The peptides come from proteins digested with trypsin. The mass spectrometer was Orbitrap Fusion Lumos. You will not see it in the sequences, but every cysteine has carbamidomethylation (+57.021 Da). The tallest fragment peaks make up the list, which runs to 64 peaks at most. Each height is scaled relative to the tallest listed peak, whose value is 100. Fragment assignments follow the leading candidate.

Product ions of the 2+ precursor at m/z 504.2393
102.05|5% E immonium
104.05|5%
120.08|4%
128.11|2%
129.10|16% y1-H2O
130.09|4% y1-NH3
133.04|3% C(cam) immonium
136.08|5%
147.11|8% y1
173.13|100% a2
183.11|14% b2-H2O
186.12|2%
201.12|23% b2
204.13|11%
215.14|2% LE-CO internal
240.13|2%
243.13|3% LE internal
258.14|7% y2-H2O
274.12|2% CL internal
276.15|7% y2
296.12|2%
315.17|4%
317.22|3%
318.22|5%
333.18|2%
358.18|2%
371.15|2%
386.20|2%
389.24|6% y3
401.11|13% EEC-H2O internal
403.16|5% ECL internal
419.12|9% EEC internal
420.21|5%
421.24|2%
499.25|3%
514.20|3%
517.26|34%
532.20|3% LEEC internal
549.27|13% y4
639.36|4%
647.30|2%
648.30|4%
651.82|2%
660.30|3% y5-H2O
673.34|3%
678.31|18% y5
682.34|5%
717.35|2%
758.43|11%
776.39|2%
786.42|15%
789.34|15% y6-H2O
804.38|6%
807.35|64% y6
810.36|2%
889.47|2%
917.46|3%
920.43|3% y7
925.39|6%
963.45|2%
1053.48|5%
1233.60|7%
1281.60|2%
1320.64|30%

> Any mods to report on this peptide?
None.

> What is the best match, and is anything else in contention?
SLEECLEK
Conf.: confident, 99%